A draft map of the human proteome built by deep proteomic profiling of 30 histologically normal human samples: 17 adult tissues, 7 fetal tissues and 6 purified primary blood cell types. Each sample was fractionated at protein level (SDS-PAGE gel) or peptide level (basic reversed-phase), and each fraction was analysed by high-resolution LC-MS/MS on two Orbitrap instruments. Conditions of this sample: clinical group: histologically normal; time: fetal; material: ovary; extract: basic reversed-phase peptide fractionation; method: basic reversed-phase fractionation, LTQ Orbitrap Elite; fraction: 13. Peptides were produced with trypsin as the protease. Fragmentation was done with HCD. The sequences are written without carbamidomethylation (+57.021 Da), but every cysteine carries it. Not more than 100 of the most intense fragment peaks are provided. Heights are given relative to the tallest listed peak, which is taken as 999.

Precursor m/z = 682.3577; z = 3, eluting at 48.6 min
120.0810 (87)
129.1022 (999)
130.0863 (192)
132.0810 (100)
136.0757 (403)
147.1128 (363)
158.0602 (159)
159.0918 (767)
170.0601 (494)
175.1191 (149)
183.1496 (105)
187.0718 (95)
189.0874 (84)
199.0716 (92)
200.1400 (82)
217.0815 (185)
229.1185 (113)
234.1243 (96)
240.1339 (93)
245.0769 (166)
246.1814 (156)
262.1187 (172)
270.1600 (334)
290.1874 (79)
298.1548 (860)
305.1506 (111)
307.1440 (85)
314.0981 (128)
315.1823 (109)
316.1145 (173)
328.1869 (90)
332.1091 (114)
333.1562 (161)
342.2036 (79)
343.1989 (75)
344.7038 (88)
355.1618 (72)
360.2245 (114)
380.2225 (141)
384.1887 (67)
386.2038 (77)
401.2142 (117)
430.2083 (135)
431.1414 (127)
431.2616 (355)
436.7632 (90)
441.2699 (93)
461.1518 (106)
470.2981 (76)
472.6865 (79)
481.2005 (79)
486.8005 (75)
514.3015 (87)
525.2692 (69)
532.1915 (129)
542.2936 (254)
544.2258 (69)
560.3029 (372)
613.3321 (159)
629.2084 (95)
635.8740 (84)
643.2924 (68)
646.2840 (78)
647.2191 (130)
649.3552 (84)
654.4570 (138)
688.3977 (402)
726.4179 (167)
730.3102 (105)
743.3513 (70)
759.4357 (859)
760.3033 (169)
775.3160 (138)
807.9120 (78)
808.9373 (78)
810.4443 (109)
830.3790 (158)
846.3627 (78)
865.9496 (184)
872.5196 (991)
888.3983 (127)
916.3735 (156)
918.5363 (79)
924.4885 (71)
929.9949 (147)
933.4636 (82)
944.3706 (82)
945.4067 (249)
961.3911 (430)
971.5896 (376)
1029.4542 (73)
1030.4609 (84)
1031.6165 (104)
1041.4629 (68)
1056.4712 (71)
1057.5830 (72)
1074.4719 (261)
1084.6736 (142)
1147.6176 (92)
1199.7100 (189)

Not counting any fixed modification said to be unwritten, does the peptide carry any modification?
Nope.

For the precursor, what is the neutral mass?
Evaluating 3 × (m/z − 1.00728) gives 2044.051 Da.

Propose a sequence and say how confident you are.
WKDTDEADLVLAKEANVK
Est. probability: 99%

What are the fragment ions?
147.1128: y1 | 246.1814: y2 | 360.2245: y3 | 431.2616: y4 | 560.3029: y5 | 688.3977: y6 | 344.7038: y6++ | 759.4357: y7 | 380.2225: y7++ | 872.5196: y8 | 436.7632: y8++ | 971.5896: y9 | 1084.6736: y10 | 1199.7100: y11 | 635.8740: y12++ | 865.9496: y16++ | 929.9949: y17++ | 315.1823: b2 | 430.2083: b3 | 646.2840: b5 | 846.3627: b7 | 961.3911: b8 | 481.2005: b8++ | 1074.4719: b9 | 807.9120: b14++ | 129.1022: y1-H2O | 130.0863: y1-NH3 | 343.1989: y3-NH3 | 542.2936: y5-H2O | 298.1548: b2-NH3 | 944.3706: b8-NH3 | 472.6865: b8-NH3++ | 1056.4712: b9-H2O | 187.0718: int AD | 189.0874: int DT-CO | 199.0716: int DT-H2O | 200.1400: int AK | 217.0815: int DT | 229.1185: int DL | 245.0769: int DE | 314.0981: int DTD-H2O | 316.1145: int DEA | 328.1869: int DLV | 332.1091: int DTD | 431.1414: int DEAD | 441.2699: int DLVL | 461.1518: int DTDE | 159.0918: immonium W

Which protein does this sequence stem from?
Chromobox protein homolog 5 (CBX5, P45973), residues 142 to 159.

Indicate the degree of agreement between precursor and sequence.
The error is +1.8 ppm, given a calculated m/z of 682.3565.

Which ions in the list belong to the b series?
b2, b3, b5, b7, b8, b9 and b14.